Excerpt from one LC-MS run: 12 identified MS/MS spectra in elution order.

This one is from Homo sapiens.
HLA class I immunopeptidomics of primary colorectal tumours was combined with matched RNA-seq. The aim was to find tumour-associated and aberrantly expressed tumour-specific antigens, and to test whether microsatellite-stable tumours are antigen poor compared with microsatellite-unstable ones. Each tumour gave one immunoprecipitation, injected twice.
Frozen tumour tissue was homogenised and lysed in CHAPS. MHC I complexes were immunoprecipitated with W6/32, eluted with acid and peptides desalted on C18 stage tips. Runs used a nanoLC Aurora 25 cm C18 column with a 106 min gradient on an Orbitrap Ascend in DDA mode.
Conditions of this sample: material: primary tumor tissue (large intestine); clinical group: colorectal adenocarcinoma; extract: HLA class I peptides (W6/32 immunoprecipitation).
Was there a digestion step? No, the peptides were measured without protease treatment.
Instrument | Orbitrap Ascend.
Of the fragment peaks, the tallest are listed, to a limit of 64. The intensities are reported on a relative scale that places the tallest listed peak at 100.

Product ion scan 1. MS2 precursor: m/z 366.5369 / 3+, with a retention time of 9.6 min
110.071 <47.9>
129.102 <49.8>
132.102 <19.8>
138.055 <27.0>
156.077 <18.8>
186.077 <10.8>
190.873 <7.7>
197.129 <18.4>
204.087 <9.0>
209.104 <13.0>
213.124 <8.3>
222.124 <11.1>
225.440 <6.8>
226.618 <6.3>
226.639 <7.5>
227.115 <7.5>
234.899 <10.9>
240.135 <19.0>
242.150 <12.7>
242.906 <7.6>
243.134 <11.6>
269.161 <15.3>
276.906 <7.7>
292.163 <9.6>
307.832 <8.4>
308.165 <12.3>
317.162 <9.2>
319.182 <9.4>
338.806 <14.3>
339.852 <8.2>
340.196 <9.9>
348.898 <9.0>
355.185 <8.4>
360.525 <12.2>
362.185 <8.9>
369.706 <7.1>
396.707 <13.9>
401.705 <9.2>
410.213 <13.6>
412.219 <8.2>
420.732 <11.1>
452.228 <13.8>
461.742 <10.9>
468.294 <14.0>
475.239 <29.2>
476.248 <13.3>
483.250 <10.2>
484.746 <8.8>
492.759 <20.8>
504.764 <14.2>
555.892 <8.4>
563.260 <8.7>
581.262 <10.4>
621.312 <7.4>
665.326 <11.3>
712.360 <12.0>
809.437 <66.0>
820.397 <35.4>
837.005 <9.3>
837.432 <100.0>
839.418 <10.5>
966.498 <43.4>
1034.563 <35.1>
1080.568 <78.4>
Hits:
#1 KEKEDKAHL - 0.99
Mods: none
Formula: C47H80N14O16
Precursor mass error: +1.1 ppm
Explained intensity: 24%
Cleavages seen: 7 of 8
Fragment assignments: 132.102: y1 | 269.161: y2 | 340.196: y3 | 468.294: y4 | 292.163: y5 2+ | 712.360: y6 | 420.732: y7 2+ | 966.498: b8 | 412.219: y7-NH3 2+ | 476.248: y8-H2O 2+ | 240.135: b2-H2O | 475.239: b8-NH3 2+ | 452.228: internal DKAH | 110.071: H immonium

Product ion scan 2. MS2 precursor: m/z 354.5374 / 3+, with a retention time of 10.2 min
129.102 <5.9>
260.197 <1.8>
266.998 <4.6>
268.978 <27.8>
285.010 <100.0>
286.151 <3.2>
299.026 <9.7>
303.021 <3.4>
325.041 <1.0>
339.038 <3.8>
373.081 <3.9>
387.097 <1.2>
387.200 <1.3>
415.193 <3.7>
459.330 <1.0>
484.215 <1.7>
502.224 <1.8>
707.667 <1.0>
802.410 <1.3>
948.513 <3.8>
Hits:
#1 REESTAKKL - 0.90
Mods: none
Formula: C44H80N14O16
Precursor mass error: +2.5 ppm
Explained intensity: 9%
Cleavages seen: 5 of 8
Fragment assignments: 260.197: y2 | 459.330: y4 | 286.151: b2 | 415.193: b3 | 502.224: b4 | 802.410: b7 | 484.215: b4-H2O | 387.200: a3

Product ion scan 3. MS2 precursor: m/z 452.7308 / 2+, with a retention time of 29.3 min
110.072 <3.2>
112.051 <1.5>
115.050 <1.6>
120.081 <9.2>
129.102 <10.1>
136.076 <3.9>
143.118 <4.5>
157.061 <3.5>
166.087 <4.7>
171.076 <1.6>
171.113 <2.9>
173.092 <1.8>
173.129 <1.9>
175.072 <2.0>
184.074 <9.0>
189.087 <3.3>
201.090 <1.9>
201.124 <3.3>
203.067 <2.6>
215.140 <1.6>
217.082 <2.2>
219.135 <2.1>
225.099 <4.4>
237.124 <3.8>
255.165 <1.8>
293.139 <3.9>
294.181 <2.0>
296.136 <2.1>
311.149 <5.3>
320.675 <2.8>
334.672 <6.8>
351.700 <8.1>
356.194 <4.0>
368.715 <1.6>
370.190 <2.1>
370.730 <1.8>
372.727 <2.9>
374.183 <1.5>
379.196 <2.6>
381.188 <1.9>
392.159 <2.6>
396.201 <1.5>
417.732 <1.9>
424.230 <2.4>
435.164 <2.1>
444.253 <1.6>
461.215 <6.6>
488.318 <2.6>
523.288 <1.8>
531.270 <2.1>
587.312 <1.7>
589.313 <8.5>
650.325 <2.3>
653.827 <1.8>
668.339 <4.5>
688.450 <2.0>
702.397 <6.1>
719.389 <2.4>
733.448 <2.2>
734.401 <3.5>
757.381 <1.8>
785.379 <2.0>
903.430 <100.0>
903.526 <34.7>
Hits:
#1 SDIKSHAF - 0.99
Mods: none
Formula: C40H61N11O13
Precursor mass error: +2.2 ppm
Explained intensity: 23%
Cleavages seen: 6 of 7
Fragment assignments: 166.087: y1 | 237.124: y2 | 374.183: y3 | 461.215: y4 | 589.313: y5 | 702.397: y6 | 351.700: y6 2+ | 203.067: b2 | 668.339: b6 | 334.672: b6 2+ | 370.190: b7 2+ | 650.325: b6-H2O | 175.072: a2 | 296.136: internal SHA | 424.230: internal KSHA | 110.072: H immonium | 120.081: F immonium

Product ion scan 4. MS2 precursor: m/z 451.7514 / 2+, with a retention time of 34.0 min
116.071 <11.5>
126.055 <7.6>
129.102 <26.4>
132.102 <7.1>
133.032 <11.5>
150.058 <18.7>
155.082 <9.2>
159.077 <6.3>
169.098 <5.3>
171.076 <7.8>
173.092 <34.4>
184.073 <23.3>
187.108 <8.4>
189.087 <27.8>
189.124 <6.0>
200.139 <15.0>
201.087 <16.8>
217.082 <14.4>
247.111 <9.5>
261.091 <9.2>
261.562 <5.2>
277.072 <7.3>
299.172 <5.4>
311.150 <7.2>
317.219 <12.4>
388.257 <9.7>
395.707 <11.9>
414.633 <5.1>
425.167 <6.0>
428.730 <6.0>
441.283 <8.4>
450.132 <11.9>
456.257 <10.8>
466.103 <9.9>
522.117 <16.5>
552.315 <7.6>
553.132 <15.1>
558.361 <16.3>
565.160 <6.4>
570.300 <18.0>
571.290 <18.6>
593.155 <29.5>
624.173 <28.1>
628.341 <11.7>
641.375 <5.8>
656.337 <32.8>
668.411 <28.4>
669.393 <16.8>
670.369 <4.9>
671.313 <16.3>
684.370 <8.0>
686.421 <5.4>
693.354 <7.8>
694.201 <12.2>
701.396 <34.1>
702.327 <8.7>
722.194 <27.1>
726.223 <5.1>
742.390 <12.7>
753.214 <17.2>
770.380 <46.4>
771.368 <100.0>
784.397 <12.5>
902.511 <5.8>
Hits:
#1 SEQGLAKAV - 0.90
Mods: none
Formula: C38H67N11O14
Precursor mass error: +1.5 ppm
Explained intensity: 11%
Cleavages seen: 5 of 8
Fragment assignments: 189.124: y2 | 317.219: y3 | 388.257: y4 | 558.361: y6 | 686.421: y7 | 217.082: b2 | 669.393: y7-NH3 | 189.087: a2

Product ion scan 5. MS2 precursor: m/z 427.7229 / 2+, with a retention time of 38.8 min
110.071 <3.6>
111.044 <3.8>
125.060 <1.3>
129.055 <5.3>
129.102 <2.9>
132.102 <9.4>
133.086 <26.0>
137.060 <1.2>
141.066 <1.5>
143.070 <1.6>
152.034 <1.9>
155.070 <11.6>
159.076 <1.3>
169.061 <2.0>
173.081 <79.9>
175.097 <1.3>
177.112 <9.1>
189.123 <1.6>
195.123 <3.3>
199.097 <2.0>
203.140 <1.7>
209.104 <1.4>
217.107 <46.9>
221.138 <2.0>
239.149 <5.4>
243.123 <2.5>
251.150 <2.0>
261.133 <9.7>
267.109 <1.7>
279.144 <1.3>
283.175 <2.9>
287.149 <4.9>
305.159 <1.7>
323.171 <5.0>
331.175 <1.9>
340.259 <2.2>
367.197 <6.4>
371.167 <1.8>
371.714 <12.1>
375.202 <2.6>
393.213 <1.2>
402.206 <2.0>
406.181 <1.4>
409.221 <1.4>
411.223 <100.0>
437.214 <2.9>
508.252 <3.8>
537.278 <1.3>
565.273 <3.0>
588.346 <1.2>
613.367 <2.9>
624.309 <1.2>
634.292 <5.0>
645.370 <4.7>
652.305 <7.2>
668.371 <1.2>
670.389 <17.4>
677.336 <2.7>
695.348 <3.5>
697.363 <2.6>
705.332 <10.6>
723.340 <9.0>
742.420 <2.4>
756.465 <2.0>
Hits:
#1 GELHAGSAL - 0.90
Mods: none
Formula: C36H59N11O13
Precursor mass error: +2.2 ppm
Explained intensity: 14%
Cleavages seen: 6 of 8
Fragment assignments: 132.102: y1 | 203.140: y2 | 668.371: y7 | 437.214: b4 | 508.252: b5 | 565.273: b6 | 652.305: b7 | 723.340: b8 | 537.278: y6-H2O | 169.061: b2-H2O | 634.292: b7-H2O | 705.332: b8-H2O | 159.076: a2 | 409.221: a4 | 624.309: a7 | 695.348: a8 | 110.071: H immonium

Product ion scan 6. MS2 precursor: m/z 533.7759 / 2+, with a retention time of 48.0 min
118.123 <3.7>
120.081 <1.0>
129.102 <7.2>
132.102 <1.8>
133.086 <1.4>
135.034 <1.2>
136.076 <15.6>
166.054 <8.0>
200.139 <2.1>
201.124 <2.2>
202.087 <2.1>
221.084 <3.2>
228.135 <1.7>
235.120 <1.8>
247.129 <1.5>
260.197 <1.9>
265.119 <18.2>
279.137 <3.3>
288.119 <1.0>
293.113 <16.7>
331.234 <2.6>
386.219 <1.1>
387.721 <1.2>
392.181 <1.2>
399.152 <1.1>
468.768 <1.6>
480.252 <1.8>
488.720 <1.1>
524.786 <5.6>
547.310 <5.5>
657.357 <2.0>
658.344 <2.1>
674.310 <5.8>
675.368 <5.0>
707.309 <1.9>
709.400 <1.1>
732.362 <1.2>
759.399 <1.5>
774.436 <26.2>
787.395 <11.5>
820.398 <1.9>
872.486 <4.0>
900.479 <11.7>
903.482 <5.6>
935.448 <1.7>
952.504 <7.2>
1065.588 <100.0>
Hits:
#1 YEVQSEAKL - 0.99
Mods: none
Formula: C47H75N11O17
Precursor mass error: +2.8 ppm
Explained intensity: 35%
Cleavages seen: 7 of 8
Fragment assignments: 132.102: y1 | 260.197: y2 | 331.234: y3 | 547.310: y5 | 675.368: y6 | 774.436: y7 | 387.721: y7 2+ | 903.482: y8 | 293.113: b2 | 392.181: b3 | 935.448: b8 | 657.357: y6-H2O | 658.344: y6-NH3 | 265.119: a2 | 288.119: internal SEA | 136.076: Y immonium

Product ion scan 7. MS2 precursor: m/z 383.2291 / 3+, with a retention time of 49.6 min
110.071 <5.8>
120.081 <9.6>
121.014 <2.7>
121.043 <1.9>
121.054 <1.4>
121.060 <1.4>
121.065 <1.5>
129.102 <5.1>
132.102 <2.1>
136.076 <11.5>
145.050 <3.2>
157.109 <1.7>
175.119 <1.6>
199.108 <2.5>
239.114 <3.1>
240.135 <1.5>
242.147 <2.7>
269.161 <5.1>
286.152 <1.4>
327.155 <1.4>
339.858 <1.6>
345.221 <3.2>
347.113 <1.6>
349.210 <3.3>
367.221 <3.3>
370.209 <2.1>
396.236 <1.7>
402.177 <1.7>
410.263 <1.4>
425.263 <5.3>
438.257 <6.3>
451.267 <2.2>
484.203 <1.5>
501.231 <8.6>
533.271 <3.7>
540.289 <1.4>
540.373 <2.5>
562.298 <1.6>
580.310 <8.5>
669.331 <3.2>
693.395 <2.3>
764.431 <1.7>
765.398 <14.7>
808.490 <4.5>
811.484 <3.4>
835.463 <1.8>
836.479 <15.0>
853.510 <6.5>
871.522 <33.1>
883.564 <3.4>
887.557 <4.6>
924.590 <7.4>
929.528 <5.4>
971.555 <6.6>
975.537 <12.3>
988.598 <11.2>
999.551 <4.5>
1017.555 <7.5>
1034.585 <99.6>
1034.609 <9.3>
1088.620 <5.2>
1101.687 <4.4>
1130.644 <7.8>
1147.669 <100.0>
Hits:
#1 RRAALERYL - 0.90
Mods: none
Formula: C50H86N18O13
Precursor mass error: +2.9 ppm
Explained intensity: 34%
Cleavages seen: 7 of 8
Fragment assignments: 132.102: y1 | 451.267: y3 | 580.310: y4 | 693.395: y5 | 764.431: y6 | 835.463: y7 | 157.109: b2 2+ | 349.210: b6 2+ | 853.510: b7 | 562.298: y4-H2O | 367.221: b3-NH3 | 438.257: b4-NH3 | 836.479: b7-NH3 | 999.551: b8-NH3 | 1147.669: precursor | 136.076: Y immonium

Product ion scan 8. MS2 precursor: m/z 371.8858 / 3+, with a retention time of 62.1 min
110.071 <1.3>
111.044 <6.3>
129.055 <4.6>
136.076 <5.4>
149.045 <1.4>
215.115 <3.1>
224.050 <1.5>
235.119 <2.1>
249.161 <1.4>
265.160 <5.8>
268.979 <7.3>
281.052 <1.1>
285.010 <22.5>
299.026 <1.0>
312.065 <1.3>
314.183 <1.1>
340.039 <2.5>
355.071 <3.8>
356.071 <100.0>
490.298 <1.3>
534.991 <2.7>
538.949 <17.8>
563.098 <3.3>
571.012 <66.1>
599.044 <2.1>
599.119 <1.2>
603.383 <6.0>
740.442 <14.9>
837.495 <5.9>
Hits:
#1 LYPHIRTTL - 0.90
Mods: none
Formula: C52H84N14O13
Precursor mass error: +1.2 ppm
Explained intensity: 12%
Cleavages seen: 4 of 8
Fragment assignments: 490.298: y4 | 603.383: y5 | 740.442: y6 | 837.495: y7 | 249.161: a2 | 110.071: H immonium | 136.076: Y immonium

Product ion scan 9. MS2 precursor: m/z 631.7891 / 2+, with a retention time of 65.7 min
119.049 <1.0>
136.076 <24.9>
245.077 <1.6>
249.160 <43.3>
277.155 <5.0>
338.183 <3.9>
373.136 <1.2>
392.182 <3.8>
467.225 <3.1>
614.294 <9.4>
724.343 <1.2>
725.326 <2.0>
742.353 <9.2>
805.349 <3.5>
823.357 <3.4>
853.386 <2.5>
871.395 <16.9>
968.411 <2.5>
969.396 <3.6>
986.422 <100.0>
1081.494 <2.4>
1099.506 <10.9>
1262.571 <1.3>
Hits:
#1 YIDEQFERY - 0.99
Mods: none
Formula: C58H79N13O19
Precursor mass error: +1.7 ppm
Explained intensity: 97%
Cleavages seen: 8 of 8
Fragment assignments: 338.183: y2 | 467.225: y3 | 614.294: y4 | 742.353: y5 | 871.395: y6 | 986.422: y7 | 1099.506: y8 | 277.155: b2 | 392.182: b3 | 1081.494: b8 | 724.343: y5-H2O | 725.326: y5-NH3 | 853.386: y6-H2O | 968.411: y7-H2O | 969.396: y7-NH3 | 249.160: a2 | 1262.571: precursor | 245.077: internal DE | 373.136: internal DEQ | 136.076: Y immonium

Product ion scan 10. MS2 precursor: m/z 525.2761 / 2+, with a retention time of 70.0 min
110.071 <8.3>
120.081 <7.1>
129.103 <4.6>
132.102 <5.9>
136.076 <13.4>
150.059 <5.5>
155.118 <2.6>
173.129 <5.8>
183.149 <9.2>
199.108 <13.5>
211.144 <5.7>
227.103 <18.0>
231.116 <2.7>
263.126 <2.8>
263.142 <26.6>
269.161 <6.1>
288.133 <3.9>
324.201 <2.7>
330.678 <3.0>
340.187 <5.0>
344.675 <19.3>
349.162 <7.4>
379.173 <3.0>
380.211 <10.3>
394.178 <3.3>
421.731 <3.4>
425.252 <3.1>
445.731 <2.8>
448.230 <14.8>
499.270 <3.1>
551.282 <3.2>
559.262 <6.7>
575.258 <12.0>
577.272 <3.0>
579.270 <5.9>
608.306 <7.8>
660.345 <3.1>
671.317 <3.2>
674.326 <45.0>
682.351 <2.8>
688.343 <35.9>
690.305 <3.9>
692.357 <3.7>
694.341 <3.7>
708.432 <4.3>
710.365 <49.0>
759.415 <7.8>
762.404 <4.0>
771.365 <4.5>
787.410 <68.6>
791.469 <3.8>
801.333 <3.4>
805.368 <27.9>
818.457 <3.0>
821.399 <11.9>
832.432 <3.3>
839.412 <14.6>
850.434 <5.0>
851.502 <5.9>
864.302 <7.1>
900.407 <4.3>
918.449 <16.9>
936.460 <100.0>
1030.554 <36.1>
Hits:
#1 LPEPNHVML - 0.99
Mods: none
Formula: C47H76N12O13S
Precursor mass error: +0.1 ppm
Explained intensity: 69%
Cleavages seen: 7 of 8
Fragment assignments: 132.102: y1 | 263.142: y2 | 499.270: y4 | 710.365: y6 | 839.412: y7 | 936.460: y8 | 211.144: b2 | 340.187: b3 | 551.282: b5 | 688.343: b6 | 344.675: b6 2+ | 787.410: b7 | 918.449: b8 | 821.399: y7-H2O | 671.317: b6-NH3 | 183.149: a2 | 660.345: a6 | 759.415: a7 | 199.108: internal PE-CO | 227.103: internal PE | 231.116: internal VM | 349.162: internal PNH | 448.230: internal PNHV | 575.258: internal PEPNH | 579.270: internal PNHVM | 674.326: internal PEPNHV | 110.071: H immonium

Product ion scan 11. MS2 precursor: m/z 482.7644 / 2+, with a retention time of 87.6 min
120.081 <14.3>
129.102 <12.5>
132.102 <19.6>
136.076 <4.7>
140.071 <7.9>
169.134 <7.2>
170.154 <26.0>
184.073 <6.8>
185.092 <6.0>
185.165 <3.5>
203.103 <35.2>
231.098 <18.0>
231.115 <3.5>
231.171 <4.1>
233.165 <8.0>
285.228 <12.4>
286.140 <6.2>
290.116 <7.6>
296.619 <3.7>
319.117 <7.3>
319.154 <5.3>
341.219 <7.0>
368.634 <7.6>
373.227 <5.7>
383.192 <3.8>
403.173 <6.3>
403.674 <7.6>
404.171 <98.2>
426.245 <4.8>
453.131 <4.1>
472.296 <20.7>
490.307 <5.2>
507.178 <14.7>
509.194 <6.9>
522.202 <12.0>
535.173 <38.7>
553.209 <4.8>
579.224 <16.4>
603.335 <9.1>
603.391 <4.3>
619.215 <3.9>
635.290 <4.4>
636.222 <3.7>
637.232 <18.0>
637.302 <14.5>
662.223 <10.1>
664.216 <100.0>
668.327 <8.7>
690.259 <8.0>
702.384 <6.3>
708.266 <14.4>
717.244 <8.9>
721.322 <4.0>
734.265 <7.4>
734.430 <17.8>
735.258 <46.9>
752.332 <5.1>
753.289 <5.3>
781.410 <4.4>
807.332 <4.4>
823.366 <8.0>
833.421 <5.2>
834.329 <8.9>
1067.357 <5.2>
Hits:
#1 TEMLKVML - 0.90
Mods: none
Formula: C42H77N9O12S2
Precursor mass error: +1.0 ppm
Explained intensity: 16%
Cleavages seen: 5 of 7
Fragment assignments: 132.102: y1 | 490.307: y4 | 603.391: y5 | 734.430: y6 | 231.098: b2 | 702.384: b6 | 833.421: b7 | 472.296: y4-H2O | 203.103: a2

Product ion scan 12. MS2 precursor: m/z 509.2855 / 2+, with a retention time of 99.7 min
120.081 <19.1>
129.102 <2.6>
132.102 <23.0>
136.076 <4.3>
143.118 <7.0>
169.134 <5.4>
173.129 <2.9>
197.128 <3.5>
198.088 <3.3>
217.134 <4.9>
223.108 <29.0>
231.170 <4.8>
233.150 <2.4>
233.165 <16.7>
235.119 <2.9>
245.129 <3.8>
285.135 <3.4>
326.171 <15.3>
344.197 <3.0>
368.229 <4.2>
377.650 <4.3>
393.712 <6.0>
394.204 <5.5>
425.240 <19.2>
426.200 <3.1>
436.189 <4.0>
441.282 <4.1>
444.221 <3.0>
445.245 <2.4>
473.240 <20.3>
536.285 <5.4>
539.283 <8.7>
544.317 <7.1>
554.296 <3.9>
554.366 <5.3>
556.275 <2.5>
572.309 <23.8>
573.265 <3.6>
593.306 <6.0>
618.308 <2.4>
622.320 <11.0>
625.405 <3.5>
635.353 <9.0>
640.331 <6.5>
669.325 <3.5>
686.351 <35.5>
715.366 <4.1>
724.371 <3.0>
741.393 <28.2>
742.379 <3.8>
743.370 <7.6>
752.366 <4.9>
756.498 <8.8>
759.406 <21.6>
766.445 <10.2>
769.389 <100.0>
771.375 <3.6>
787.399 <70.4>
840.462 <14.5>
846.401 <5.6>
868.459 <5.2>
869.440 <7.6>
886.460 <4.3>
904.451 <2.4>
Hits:
#1 FPVEVNTVL - 0.95
Mods: none
Formula: C48H76N10O14
Precursor mass error: +2.2 ppm
Explained intensity: 62%
Cleavages seen: 7 of 8
Fragment assignments: 132.102: y1 | 231.170: y2 | 245.129: b2 | 344.197: b3 | 473.240: b4 | 572.309: b5 | 686.351: b6 | 787.399: b7 | 886.460: b8 | 554.296: b5-H2O | 669.325: b6-NH3 | 769.389: b7-H2O | 868.459: b8-H2O | 869.440: b8-NH3 | 217.134: a2 | 445.245: a4 | 544.317: a5 | 759.406: a7 | 169.134: internal PV-CO | 197.128: internal PV | 326.171: internal PVE | 425.240: internal PVEV | 539.283: internal PVEVN | 640.331: internal PVEVNT | 120.081: F immonium